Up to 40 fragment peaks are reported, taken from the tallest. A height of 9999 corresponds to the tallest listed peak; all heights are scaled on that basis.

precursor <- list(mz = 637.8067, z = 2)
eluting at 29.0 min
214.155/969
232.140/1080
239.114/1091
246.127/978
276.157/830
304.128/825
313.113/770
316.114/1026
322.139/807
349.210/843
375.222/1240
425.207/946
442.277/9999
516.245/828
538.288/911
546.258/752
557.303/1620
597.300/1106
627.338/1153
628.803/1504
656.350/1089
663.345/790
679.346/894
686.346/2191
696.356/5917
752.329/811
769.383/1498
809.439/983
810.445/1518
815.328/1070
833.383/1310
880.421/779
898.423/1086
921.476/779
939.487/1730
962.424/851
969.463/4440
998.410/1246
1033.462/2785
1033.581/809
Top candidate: QLAEM[+15.9949]EDPIGR
Reliability: 99%
Modified residues: oxidation on M5
Monoisotopic mass: 1273.5973 Da
Error: +1.3 ppm
Precursor neutral mass: 1273.599 Da
Residues whose order the peaks leave open: Q1-L2, P8-I9, G10-R11
Peak identities: 232.140 y2; 442.277 y4; 557.303 y5; 686.346 y6; 833.383 y7; 962.424 y8; 1033.462 y9; 769.383 y7-64; 898.423 y8-64; 969.463 y9-64; 425.207 b4-17; 815.328 b7-18; 214.155 a2; 628.803 precursor-18^2

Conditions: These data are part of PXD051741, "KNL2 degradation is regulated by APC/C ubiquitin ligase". The sample is from Arabidopsis thaliana. Conditions of this sample: extract: IgG bead affinity purification, in-gel tryptic digest. Digestion protease: trypsin. Measured on maXis.